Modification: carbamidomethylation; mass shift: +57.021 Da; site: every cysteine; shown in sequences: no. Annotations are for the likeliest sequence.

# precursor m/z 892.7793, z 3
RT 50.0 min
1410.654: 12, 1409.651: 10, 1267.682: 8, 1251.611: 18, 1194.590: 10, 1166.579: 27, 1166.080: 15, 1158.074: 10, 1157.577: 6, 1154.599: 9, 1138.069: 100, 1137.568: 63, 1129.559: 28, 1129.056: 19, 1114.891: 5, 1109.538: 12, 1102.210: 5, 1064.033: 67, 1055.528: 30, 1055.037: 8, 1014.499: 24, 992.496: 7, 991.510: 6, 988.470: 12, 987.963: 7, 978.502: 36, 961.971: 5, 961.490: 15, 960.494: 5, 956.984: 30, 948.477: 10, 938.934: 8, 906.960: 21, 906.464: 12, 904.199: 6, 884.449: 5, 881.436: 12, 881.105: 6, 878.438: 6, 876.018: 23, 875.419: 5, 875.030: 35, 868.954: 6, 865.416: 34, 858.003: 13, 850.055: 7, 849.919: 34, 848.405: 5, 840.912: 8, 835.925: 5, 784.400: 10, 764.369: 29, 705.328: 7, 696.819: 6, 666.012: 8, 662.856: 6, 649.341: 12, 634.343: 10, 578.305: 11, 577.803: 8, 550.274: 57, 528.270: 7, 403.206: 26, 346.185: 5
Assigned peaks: y3 +GNR (346.19); y4 +G (403.21); y5 +F (550.27); y6 +V (649.34); y7 +D (764.37); y8 +T (865.42); y9 +L (978.50); y10 +M (1109.54); y13 +GDQ (1409.65); y13 2+ (705.33); b9 (1055.53); b9 2+ (528.27); b10 +V (1154.60); b10 2+ (577.80); b11 +I (1267.68); b11 2+ (634.34); b12 2+ +G (662.86); b14 2+ +DQ (784.40); b15 2+ +M (849.92); b16 2+ +L (906.46); b17 2+ +T (956.98); b18 2+ +D (1014.50); b19 2+ +V (1064.03); b20 2+ +F (1137.57); b21 2+ +G (1166.08); b22 2+ +G (1194.59); b23 2+ +N (1251.61); y9-H2O (960.49); y13-NH3 2+ (696.82); b15-H2O 2+ (840.91); b17-NH3 2+ (948.48); b19-H2O 2+ (1055.04); b20-NH3 2+ (1129.06); b10 2+ isotope (578.31); b16 2+ isotope (906.96); b20-NH3 2+ isotope (1129.56); b20 2+ isotope (1138.07); b21 2+ isotope (1166.58); y13 isotope (1410.65)
Rank 1: MNIRPDQTVVIGDQMLTDVFGGNR
Assignment confidence: 0.99
Modifications: none
Calculated mass: 2675.3160 Da
Cleavages seen: 14 of 23
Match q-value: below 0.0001
Measured neutral mass: 2675.316 Da
Residues whose order the peaks leave open: M1-V9, D13-Q14

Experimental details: The biological material was derived from Staphylococcus aureus. Conditions of this sample: strain: USA300 JE2; material: cells; medium: tryptic soy agar with 100 mM MgCl2; time: 24 h growth; extract: streptavidin enrichment of probe-labelled proteins. Digest: trypsin. For these measurements the instrument was LTQ Orbitrap and fragmentation was done by CID.